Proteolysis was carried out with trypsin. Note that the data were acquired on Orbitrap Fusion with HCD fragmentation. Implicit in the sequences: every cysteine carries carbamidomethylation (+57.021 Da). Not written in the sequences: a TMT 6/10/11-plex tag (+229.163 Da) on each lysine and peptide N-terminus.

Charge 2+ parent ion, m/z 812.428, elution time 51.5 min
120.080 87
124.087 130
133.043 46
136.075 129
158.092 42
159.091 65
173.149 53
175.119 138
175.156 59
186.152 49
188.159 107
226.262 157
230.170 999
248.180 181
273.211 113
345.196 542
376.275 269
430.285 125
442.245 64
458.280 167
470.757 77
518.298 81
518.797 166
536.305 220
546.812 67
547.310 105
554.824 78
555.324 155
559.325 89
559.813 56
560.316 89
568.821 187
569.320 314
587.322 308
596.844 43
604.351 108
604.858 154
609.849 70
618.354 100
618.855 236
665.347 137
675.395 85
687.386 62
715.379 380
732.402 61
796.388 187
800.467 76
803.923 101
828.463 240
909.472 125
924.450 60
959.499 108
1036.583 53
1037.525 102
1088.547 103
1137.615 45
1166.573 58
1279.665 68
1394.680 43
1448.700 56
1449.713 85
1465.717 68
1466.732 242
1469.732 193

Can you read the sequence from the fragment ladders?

The precursor m/z of 812.428 at charge 2+ translates to a neutral mass of 1622.841 Da.

y series, reading in from the C-terminus, initial value water plus a proton (19.018):
y1 376.275: +357.257 = K(+229.16)
y2 536.305: +160.030 = C(+57.02)
y3 665.347: +129.042 = E
y4 796.388: +131.041 = M
y5 909.472: +113.084 = L/I
y6 1037.525: +128.053 = Q
y7 1166.573: +129.048 = E
y8 1279.665: +113.092 = L/I
Last y ion to whole peptide (MH+): 344.18 = D with the terminal +229.16

b series | from N-terminus | start H+ (1.007):
b1 345.196: +344.189 = D with the terminal +229.16
b2 458.280: +113.084 = L/I
b3 587.322: +129.042 = E
b4 715.379: +128.057 = Q
b5 828.463: +113.084 = L/I
b6 959.499: +131.036 = M
b7 1088.547: +129.048 = E
How far from the last b ion to MH+ minus water? 517.29 = a gap that fits C(+57.02) + K(+229.16) (order open)

The matching sequence is DLEQLMECK, which has a calculated mass of 1622.841 Da. The mass differences alone cannot distinguish L from I.

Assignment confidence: 99%
Fragment annotation: 376.275: y1; 536.305: y2; 665.347: y3; 796.388: y4; 909.472: y5; 1037.525: y6; 1166.573: y7; 1279.665: y8; 345.196: b1; 458.280: b2; 587.322: b3; 715.379: b4; 828.463: b5; 959.499: b6; 1088.547: b7; 518.298: y2-H2O; 430.285: a2; 559.325: a3; 687.386: a4; 800.467: a5; 133.043: imm C(cam); 230.170: cleaved tag